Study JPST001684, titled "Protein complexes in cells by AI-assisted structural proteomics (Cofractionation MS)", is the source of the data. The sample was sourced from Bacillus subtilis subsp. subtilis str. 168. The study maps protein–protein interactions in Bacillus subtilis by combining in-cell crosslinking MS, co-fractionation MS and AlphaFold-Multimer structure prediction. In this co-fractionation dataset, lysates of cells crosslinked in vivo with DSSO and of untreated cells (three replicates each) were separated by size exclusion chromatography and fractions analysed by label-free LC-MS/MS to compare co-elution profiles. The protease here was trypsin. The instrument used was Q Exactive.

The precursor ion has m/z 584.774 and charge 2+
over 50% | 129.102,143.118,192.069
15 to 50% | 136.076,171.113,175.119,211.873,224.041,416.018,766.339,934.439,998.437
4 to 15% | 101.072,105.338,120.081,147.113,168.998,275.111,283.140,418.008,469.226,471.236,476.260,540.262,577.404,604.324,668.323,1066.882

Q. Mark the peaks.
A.
y1: 175.12
y3: 469.23
y4: 540.26
y5: 668.32
y8: 998.44
b2: 171.11
y4-CH4SO: 476.26
y5-CH4SO: 604.32
y8-CH4SO: 934.44
a2: 143.12
immonium Q: 101.07
immonium F: 120.08

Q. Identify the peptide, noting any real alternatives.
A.
1) AVSDQQAFM[Oxidation]R (very strong)

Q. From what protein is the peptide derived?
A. Putative cysteine ligase BshC (bshC, P55342), residues 258 to 267.

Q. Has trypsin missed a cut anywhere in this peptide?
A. It has none.

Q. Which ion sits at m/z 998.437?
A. m/z 998.437 is assigned as y8, that is, the last 8 residues (SDQQAFMR), charge 1+.